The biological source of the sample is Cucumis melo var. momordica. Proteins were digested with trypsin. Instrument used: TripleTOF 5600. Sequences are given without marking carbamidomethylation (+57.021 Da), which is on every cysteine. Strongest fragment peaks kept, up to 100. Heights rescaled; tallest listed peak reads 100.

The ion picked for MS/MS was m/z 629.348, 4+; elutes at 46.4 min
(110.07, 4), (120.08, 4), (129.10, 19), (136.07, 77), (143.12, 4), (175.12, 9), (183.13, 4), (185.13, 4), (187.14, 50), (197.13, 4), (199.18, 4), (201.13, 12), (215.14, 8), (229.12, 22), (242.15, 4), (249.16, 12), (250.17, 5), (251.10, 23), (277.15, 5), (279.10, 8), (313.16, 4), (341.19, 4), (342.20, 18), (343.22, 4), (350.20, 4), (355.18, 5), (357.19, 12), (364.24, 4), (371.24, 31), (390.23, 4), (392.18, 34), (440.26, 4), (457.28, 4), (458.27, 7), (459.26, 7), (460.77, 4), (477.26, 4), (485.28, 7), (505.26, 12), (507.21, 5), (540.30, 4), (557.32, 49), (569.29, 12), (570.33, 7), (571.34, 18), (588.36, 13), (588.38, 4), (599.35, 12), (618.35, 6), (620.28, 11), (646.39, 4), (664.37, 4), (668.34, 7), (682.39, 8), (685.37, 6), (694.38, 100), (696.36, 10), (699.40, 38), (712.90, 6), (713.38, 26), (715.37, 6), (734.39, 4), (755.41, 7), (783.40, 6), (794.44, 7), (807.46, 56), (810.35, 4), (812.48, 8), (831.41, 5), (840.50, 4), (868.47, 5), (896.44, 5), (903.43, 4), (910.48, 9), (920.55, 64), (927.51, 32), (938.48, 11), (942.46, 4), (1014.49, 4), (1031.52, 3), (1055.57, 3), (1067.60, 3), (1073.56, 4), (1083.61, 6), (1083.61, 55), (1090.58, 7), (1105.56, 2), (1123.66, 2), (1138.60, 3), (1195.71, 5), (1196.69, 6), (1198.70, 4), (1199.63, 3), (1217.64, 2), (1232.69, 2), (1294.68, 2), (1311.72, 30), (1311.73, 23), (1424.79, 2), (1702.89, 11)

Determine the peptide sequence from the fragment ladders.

The precursor ion (m/z 629.348, charge 4+) has a neutral mass of 2513.363 Da.

Take water plus a proton (19.018) as the start and read the y series from the C-terminus:
y1 175.12: +156.10 = R
y3 371.24: +196.12 = a gap that could be P + V
y4 557.32: +186.08 = W
y5 694.38: +137.06 = H
y6 807.46: +113.08 = L/I
y7 920.55: +113.09 = L/I
y8 1083.61: +163.06 = Y
y9 1196.69: +113.08 = L/I
y10 1311.72: +115.03 = D
y11 1424.79: +113.07 = L/I
y13 1702.89: +278.10 = a gap that could be D + Y, or F + M
Step from the last y ion to MH+: 811.48 = a gap that this step does not resolve

Take a proton (1.007) as the start and read the b series from the N-terminus:
b2 215.14: +214.13 = a gap that could be L/I + T
b? 571.34: +356.20 = a gap that this step does not resolve
b? 699.40: +128.06 = Q
b? 812.48: +113.08 = L/I
b? 927.51: +115.03 = D
b? 1090.58: +163.07 = Y

Sequence with mass gaps: <gap 214.13><gap 356.20>QLDYLDLYLLHW<gap 196.12>R. L stands for leucine or isoleucine, which have the same mass.

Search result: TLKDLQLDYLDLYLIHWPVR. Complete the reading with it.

TL accounts for the 214.13 gap (calc. 214.132).
KDL accounts for the 356.20 gap (calc. 356.206).
PV accounts for the 196.12 gap (calc. 196.121).
The peptide's calculated mass is 2513.368 Da.

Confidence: very strong
Matched peaks:
- 694.38: y5
- 136.07: imm. Y
- 920.55: y7
- 807.46: y6
- 187.14: a2
- 557.32: y4
- 699.40: b6
- 392.18: internal LDY
- 927.51: b8
- 371.24: y3
- 1311.72: y10
- 229.12: internal DL
- 571.34: b5
- 342.20: internal LDL
- 505.26: internal LDYL
- 249.16: internal YL-CO
- 1702.89: y13
- 175.12: y1
- 910.48: b8-NH3
- 812.48: b7
- 215.14: b2
- 682.39: b6-NH3
- 1090.58: b9
- 794.44: y12²⁺
- 712.90: y11²⁺
- 1196.69: y9
- 1083.61: y8
- 277.15: internal YL
- 350.20: b6²⁺
- 540.30: y4-NH3
- 440.26: b4-H2O
- 1073.56: b9-NH3
- 460.77: y7²⁺
- 110.07: imm. H
- 1294.68: y10-NH3
- 1424.79: y11